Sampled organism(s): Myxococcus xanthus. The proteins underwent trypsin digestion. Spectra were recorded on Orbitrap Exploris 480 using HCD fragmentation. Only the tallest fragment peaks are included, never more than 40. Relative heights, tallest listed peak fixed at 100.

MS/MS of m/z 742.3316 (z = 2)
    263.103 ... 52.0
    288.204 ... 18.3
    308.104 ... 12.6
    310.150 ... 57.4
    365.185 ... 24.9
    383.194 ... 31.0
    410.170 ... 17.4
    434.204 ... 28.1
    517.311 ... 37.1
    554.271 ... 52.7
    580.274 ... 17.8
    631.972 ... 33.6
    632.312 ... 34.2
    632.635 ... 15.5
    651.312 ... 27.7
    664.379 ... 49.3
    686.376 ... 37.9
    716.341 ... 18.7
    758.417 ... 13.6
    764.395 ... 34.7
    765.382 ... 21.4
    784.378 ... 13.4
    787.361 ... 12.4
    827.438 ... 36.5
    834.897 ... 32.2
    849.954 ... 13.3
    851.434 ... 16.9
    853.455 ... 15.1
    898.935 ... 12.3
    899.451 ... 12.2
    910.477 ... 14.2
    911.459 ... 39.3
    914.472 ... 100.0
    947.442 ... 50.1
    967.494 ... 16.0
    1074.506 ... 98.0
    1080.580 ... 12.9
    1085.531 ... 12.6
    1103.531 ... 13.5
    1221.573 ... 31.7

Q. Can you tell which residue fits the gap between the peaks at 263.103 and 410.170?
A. Here the gap is 147.067, a match for phenylalanine (F) with its residue mass of 147.068.

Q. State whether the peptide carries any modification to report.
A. Yes, this peptide carries carbamidomethylation on C4.

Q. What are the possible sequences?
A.
- DFFC[+57.0215]SYFGATLR, 90%

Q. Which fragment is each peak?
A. {"b2": 263.103, "y2": 288.204, "b3": 410.170, "y5": 517.311, "y6": 664.379, "y7": 827.438, "y8": 914.472, "y9": 1074.506, "y10": 1221.573}